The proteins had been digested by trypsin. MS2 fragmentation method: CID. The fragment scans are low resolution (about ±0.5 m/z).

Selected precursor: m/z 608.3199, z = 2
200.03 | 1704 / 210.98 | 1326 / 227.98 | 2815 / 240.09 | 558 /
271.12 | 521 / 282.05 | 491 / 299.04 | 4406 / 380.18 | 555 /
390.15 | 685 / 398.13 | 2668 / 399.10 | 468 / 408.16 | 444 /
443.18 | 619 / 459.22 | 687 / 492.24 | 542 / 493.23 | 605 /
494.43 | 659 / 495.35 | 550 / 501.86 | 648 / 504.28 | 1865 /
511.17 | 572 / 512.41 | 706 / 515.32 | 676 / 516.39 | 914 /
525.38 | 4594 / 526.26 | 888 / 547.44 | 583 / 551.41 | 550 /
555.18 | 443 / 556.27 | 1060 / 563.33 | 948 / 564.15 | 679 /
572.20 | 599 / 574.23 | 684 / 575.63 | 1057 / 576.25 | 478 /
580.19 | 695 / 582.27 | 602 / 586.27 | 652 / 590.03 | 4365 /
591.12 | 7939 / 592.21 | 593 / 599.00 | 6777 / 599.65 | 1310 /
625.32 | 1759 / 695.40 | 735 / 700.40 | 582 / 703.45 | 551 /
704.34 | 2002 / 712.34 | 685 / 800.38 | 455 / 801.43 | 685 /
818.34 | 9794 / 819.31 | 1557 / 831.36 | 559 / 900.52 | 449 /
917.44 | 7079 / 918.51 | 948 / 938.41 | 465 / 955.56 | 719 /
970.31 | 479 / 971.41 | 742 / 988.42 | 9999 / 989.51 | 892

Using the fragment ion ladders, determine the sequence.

Precursor neutral mass is 1214.625 Da (m/z 608.3199, charge state 2+).

The y ions, taken from the C-terminus, build up from water plus a proton (19.018):
y(n) 390.15: +371.13 = a gap (residues unknown)
y(n) 504.28: +114.13 = N
y(n) 591.12: +86.84 = S
y(n) 704.34: +113.22 = L/I
y(n) 818.34: +114.00 = N
y(n) 917.44: +99.10 = V
y(n) 988.42: +70.98 = A
Intact peptide (MH+) less the final y ion: 227.21 = a gap, perhaps A + R, or K/Q + V, or L/I + N

Starting from a proton (1.007), the b series reads from the N-terminus:
b2 227.98: +226.97 = a gap, perhaps A + R, or K/Q + V, or L/I + N
b3 299.04: +71.06 = A
b4 398.13: +99.09 = V
b6 625.32: +227.19 = a gap, perhaps A + R, or K/Q + V, or L/I + N
b7 712.34: +87.02 = S
b9 955.56: +243.22 = a gap, perhaps D + K/Q, or E + N, or G + W, or R + S
Interval from the last b ion to the full peptide (MH+ less H2O): 242.06 = a gap, perhaps E + L/I, or K/Q + N

Between the cleavages of b 955.56 and y 390.15, by the precursor mass: 129.07 = E

What the steps support is [226.97]AVNLSNE[242.06]; they leave the rest open. Read L as L or I.

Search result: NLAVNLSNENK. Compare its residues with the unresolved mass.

NL accounts for the 226.97 gap (calc. 227.127).
NK accounts for the 242.06 gap (calc. 242.138).
Peptide mass: 1214.626 Da (calculated).

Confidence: high
Fragment annotation:
ion	m/z
y_9	988.42
y_7	818.34
y_5	591.12
y_8	917.44
prec-H2O^2	599.00
b_3	299.04
b_2	227.98
b_4	398.13
y_6	704.34
y_4	504.28
b_6	625.32
a_2	200.03
y_7 13C	819.31
b_2-NH3	210.98
y_8 13C	918.51
y_9 13C	989.51
y_9-NH3	971.41
b_7-NH3	695.40
b_9	955.56
y_8^2	459.22
y_3	390.15
b_7	712.34
y_5-NH3	574.23
y_5 13C	592.21
b_4-H2O	380.18
a_3	271.12
b_3-NH3	282.05
b_4 13C	399.10
b_9-NH3	938.41
y_7-H2O	800.38